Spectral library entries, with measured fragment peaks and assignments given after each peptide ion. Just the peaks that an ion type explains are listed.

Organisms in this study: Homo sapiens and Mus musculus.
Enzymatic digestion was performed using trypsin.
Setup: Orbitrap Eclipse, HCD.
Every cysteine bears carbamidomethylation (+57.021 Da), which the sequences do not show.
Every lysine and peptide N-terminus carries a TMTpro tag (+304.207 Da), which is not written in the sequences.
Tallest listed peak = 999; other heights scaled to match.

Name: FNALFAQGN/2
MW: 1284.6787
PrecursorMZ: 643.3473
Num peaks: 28
120.0807 399 immonium F
158.0923 14 NA-CO internal
173.0556 81 y2-NH3
186.0873 36 NA internal
190.0821 47 y2
191.1178 66 FA-CO internal
200.1030 78 AQ internal
219.1127 45 FA internal
233.1648 11 LF-CO internal
257.1244 24 AQG internal
261.1598 13 LF internal
300.1302 85 y3-H2O
301.1142 52 y3-NH3
305.2145 65 whole tag
318.1410 19 y3
372.1519 26 y4-NH3
424.2880 51 a1
452.2828 189 b1
538.3305 32 a2
566.3258 379 b2
609.3679 176 a3
637.3628 999 b3
722.4517 141 a4
733.4212 19 b4-NH3
750.4464 639 b4
869.5192 63 a5
897.5145 125 b5
968.5515 32 b6
Confidence in the match: almost certain, 99%

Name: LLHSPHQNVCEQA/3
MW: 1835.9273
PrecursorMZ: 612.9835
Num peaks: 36
200.1031 404 y2-H2O
201.0871 594 y2-NH3
207.1241 280 PH-CO internal
218.1136 78 y2
235.1191 312 PH internal
243.1089 100 QN internal
262.0858 117 CE-CO internal
266.1249 119 HQ internal
290.0807 173 CE internal
305.2148 145 whole tag
334.7248 203 b3²⁺
363.1779 142 PHQ internal
369.2352 120 b4-H2O²⁺
378.2406 259 b4²⁺
380.1682 108 HQN internal
390.3041 193 a1
418.2989 759 b1
426.7670 164 b5²⁺
477.2209 196 PHQN internal
486.2914 114 b6-H2O²⁺
495.2968 580 b6²⁺
503.3882 78 a2
531.3828 999 b2
550.3209 75 b7-H2O²⁺
559.3258 454 b7²⁺
576.2891 101 PHQNV internal
607.3420 143 b8-H2O²⁺
607.8401 151 b8-NH3²⁺
616.3471 845 b8²⁺
640.4470 195 a3
665.8820 230 b9²⁺
668.4418 491 b3
727.4785 188 a4
737.4630 105 b4-H2O
755.4731 702 b4
989.5844 104 b6
Confidence in the match: almost certain, 99%

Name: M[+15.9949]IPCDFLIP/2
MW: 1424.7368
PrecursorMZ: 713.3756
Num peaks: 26
120.0807 253 immonium F
229.1547 34 y2
230.0958 30 PC-CO internal
258.0907 45 PC internal
276.0650 20 CD internal
305.2147 23 whole tag
373.1180 492 PCD internal
423.1337 12 CDF internal
452.2502 388 b1
486.2021 23 IPCD internal
501.3360 164 b2-CH4SO
520.1865 52 PCDF internal
537.3395 167 a2
565.3344 999 b2
633.2706 12 PCDFL internal
758.4195 15 b4-CH4SO
794.4232 11 a4
822.4179 45 b4
873.4462 215 b5-CH4SO
937.4443 494 b5
1020.5145 86 b6-CH4SO
1056.5182 54 a6
1084.5128 138 b6
1133.5983 26 b7-CH4SO
1169.6014 13 a7
1197.5966 23 b7
Confidence in the match: almost certain, 99%